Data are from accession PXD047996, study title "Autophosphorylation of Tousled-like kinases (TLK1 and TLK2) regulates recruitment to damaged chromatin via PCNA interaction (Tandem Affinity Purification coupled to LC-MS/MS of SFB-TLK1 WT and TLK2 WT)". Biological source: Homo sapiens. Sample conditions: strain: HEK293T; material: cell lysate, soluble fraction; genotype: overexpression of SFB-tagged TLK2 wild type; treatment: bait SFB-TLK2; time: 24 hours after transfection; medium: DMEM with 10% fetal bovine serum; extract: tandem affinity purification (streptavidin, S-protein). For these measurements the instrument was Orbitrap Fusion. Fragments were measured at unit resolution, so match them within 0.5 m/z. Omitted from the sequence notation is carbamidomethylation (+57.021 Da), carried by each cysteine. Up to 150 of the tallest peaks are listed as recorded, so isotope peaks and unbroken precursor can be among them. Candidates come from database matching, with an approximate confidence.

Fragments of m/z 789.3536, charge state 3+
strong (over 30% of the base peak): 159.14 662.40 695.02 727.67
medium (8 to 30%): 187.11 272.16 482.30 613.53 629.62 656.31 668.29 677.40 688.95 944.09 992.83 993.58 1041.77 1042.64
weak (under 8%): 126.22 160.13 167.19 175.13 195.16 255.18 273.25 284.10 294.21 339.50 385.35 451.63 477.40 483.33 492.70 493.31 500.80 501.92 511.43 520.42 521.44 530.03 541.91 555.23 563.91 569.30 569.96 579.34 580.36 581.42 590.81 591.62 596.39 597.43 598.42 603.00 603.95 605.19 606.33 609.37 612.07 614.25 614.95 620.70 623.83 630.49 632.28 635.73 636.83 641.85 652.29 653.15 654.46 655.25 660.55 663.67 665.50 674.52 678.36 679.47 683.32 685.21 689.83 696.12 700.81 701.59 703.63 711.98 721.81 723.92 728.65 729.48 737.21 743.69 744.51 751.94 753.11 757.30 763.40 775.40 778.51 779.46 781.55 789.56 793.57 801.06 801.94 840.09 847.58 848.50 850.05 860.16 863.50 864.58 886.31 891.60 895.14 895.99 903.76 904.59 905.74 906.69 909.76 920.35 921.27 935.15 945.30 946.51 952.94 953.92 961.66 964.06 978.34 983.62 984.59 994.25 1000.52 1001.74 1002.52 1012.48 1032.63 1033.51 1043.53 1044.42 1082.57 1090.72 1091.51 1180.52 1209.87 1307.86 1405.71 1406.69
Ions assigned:
| m/z | ion |
|---|---|
| 272.16 | y2 +PR |
| 482.30 | y4 +PL |
| 596.39 | y5 +N |
| 763.40 | y6 +S(ph) |
| 703.63 | y11++ |
| 944.09 | y15++ |
| 629.62 | y15+++ |
| 1090.72 | y18++ +PPV |
| 727.67 | y18+++ |
| 187.11 | b2 +SV |
| 662.40 | b12++ |
| 665.50 | y6-H3PO4 |
| 778.51 | y7-H3PO4 |
| 1082.57 | y9-H3PO4 |
| 541.91 | y9-H3PO4++ |
| 654.46 | y11-H3PO4++ |
| 895.14 | y15-H3PO4++ |
| 863.50 | b9-H3PO4 |
| 613.53 | b12-H3PO4++ |
| 159.14 | a2 |
| 695.02 | y17+++ or y18-H3PO4+++ |
| 1041.77 | y18-H3PO4++ or y17++ |
| 483.33 | y4 isotope |
| 597.43 | y5 isotope |
| 779.46 | y7-H3PO4 isotope |
| 864.58 | b9-H3PO4 isotope |
First choice: SVPPVARSS(ph)PQHS(ph)LS(ph)NPLPR, 70%; else SVPPVARS(ph)SPQHS(ph)LS(ph)NPLPR, 25%
Protein: Serine/threonine-protein kinase tousled-like 2 (TLK2, Q86UE8); Position in protein: 103-122; Precursor neutral mass: 2365.039 Da